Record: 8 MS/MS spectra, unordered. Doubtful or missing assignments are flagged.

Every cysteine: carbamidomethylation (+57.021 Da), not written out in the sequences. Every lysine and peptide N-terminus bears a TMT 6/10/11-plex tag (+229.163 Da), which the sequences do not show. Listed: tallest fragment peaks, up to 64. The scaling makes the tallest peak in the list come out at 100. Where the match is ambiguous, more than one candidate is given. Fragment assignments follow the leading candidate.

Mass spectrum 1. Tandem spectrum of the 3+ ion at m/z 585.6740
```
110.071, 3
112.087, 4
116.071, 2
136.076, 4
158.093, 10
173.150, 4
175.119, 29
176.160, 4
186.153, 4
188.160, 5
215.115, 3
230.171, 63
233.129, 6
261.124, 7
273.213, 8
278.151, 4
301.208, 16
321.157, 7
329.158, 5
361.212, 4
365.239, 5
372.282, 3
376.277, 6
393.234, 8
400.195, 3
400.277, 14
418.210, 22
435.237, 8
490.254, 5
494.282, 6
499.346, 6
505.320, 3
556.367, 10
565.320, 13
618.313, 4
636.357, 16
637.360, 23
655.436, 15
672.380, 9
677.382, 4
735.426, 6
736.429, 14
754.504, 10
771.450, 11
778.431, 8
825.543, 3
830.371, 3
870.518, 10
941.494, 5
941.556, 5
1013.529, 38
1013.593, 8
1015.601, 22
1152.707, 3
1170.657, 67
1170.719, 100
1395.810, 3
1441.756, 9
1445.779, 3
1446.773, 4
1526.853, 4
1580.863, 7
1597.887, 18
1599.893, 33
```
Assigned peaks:
y1: 376.28
y2: 505.32
b1: 361.21
b2: 490.25
b3: 618.31
intact tag: 230.17
First choice: MEQFQKEK - 55%; other - 45%

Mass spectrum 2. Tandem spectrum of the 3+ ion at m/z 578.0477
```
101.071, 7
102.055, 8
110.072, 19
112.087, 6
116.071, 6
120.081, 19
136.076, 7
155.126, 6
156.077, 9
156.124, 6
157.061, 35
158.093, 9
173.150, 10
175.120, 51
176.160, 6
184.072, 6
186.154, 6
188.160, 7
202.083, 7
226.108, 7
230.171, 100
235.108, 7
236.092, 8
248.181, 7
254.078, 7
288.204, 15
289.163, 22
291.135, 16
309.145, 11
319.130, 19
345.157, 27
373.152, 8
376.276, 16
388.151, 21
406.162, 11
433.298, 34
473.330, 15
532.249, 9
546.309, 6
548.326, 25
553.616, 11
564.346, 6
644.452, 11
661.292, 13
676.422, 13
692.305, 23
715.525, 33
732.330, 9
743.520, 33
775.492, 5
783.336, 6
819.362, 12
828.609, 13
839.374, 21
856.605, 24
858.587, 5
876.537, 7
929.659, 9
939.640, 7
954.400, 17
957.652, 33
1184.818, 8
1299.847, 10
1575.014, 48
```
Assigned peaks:
y1: 175.12
y5: 676.42
y6: 775.49
y7: 876.54
b3: 856.61
b4: 957.65
y1-NH3: 158.09
y4-NH3: 546.31
b4-H2O: 939.64
a3: 828.61
imm(Q): 101.07
imm(R-NH3): 112.09
imm(F): 120.08
intact tag: 230.17
First choice: RIKTVLLFQR - 30%; other - 70%

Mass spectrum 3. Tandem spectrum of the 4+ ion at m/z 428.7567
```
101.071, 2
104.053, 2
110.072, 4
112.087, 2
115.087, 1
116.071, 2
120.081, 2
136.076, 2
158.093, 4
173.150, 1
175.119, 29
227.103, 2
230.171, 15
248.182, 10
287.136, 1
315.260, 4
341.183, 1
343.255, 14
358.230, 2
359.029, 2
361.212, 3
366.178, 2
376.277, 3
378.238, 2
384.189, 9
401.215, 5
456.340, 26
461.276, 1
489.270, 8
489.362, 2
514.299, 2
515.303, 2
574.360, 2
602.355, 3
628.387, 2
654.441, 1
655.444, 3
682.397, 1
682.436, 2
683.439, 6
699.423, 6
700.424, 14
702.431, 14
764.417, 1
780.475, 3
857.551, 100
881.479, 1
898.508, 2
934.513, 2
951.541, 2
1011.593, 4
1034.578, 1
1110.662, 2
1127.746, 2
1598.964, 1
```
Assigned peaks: nothing assigned
First choice: none found

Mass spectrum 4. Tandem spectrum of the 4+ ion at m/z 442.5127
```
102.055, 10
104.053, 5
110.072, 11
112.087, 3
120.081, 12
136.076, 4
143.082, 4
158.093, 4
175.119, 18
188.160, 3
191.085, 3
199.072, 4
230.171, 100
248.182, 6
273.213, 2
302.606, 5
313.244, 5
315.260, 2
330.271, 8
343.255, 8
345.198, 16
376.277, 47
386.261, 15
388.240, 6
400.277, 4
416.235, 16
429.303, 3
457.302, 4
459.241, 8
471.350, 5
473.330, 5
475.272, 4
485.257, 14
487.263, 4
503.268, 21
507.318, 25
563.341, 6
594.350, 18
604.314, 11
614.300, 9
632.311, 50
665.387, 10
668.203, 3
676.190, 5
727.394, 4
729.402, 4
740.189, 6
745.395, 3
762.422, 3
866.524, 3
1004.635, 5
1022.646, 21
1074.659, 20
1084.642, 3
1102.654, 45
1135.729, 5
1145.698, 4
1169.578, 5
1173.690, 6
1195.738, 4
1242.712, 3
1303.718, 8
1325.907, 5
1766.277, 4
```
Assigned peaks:
y1: 175.12
y5: 632.31
y6: 745.40
y7: 1102.65
b4: 665.39
b5: 1022.65
b6: 1135.73
y1-NH3: 158.09
y5-H2O: 614.30
y7-H2O: 1084.64
b5-H2O: 1004.64
imm(E): 102.06
imm(H): 110.07
imm(R-NH3): 112.09
intact tag: 230.17
First choice: HLQGKLEQEAR - 35%; DAGQRTTIYKR - 5%; other - 60%
The fragments do not clearly separate these candidates.

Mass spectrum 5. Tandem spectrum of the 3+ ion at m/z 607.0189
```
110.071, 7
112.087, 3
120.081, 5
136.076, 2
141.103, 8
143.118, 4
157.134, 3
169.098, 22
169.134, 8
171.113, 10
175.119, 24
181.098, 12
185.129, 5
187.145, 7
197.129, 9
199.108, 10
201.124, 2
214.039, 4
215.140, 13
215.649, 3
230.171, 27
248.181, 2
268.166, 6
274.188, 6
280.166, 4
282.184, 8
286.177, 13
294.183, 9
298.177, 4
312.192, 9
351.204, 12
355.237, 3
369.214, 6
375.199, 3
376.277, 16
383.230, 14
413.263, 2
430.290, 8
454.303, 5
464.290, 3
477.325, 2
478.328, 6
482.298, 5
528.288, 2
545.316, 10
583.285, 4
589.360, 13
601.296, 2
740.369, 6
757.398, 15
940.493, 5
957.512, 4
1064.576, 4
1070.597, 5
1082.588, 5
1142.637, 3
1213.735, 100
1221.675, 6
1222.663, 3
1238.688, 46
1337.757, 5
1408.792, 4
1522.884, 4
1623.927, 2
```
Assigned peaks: nothing assigned
First choice: not identified

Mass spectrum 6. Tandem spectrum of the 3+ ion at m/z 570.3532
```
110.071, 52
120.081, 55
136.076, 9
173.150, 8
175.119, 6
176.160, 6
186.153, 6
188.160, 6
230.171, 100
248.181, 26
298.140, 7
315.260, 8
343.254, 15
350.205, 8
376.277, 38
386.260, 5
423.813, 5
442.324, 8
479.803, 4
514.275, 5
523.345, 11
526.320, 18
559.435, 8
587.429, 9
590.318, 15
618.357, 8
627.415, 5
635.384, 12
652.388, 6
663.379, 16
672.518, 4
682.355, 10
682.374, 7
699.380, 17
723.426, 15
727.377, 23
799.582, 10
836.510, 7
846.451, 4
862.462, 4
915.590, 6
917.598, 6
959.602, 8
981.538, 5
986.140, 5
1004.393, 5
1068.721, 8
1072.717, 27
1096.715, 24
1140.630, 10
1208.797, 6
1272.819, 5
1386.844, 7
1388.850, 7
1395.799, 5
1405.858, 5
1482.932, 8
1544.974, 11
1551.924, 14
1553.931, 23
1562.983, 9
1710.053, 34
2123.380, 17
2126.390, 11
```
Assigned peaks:
y1: 376.28
b1: 343.25
b4++: 479.80
a1: 315.26
a2: 672.52
imm(F): 120.08
intact tag: 230.17
First choice: IKEEDFLK - 45%; other - 55%

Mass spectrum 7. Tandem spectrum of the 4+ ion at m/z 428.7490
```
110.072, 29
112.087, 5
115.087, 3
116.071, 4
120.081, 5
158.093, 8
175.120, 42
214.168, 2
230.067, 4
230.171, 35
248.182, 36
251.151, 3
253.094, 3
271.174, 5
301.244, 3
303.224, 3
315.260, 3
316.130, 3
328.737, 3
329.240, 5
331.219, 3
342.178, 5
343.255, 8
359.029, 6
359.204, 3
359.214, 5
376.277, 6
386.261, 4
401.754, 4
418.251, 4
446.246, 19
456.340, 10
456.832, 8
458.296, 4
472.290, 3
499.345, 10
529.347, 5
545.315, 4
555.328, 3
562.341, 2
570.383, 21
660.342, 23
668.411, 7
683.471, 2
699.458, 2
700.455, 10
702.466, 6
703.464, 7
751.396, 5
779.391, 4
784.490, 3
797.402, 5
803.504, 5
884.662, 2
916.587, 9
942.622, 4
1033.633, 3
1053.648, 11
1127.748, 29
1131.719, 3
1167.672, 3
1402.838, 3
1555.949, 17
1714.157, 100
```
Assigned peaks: nothing assigned
First choice: none found

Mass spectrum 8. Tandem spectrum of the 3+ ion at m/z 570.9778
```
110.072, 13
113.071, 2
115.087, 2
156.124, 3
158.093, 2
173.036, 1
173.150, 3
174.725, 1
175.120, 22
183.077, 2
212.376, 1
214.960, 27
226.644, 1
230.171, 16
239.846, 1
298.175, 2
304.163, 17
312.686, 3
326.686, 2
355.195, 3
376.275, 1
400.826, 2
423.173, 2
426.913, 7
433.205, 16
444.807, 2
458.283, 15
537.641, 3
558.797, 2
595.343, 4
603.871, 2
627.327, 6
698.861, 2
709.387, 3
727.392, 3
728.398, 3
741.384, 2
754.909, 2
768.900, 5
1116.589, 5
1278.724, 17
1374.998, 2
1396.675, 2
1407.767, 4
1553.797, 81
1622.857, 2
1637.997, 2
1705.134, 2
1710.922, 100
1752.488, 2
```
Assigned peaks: nothing assigned
First choice: unassigned

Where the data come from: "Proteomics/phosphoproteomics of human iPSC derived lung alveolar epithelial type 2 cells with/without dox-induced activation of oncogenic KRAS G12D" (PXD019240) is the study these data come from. The analysed material came from Homo sapiens. Cleavage enzyme: trypsin. Data were collected on Q Exactive HF-X. The software merged each recognised isotope cluster into one peak at charge 1.